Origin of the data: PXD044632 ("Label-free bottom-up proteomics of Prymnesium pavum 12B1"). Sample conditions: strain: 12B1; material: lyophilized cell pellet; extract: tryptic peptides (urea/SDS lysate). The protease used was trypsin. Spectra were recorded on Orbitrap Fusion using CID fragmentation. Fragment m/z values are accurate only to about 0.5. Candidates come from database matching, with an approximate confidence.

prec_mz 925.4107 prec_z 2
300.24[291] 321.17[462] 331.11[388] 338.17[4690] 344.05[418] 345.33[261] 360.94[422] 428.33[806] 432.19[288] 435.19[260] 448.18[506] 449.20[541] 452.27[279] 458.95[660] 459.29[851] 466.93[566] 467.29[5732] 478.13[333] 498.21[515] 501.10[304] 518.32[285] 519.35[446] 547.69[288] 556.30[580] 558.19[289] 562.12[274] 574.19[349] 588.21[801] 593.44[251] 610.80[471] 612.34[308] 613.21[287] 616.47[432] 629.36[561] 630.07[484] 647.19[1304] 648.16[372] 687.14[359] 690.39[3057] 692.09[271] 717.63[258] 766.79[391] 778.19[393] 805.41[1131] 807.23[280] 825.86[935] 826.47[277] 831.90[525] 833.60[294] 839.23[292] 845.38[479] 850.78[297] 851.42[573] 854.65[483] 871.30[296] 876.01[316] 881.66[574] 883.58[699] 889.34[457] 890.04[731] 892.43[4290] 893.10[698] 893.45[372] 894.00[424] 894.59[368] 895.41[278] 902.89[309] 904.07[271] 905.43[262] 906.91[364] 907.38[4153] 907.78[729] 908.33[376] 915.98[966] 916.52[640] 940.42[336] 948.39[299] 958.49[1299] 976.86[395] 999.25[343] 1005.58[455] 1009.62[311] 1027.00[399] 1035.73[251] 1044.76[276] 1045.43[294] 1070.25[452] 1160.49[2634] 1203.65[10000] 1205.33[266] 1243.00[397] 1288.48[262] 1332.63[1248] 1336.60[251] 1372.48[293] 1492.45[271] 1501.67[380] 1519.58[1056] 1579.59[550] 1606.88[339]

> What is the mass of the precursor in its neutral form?
Take the m/z, subtract 1.00728, multiply what remains by 2, and you get 1848.807 Da.

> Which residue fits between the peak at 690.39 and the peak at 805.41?
With a residue mass of 115.03, aspartate (D) matches the gap of 115.02.

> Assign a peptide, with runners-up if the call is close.
AQASC(+57.02)EPTISDPDFSPK (high)

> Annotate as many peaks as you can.
501.10 is b5-NH3, 518.32 is b5, 647.19 is b6, 648.16 is b6 13C, 690.39 is y6, 805.41 is y7, 825.86 is y15^2, 845.38 is b8, 892.43 is y8, 915.98 is p-H2O^2, 940.42 is b9-H2O, 958.49 is b9, 1005.58 is y9, 1045.43 is b10, 1160.49 is b11, 1203.65 is y11, 1332.63 is y12, 1501.67 is b14-H2O, 1519.58 is b14

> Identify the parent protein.
Glycoside hydrolase family 2 catalytic domain-containing protein (AB1Y20_004957, A0AB34J2T1), residues 386 to 402.

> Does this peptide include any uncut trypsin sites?
Missed sites: 0.

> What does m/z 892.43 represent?
m/z 892.43 is y8: the last 8 residues (SDPDFSPK), charge 1+.

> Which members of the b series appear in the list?
b5, b6, b8, b9, b10, b11 and b14.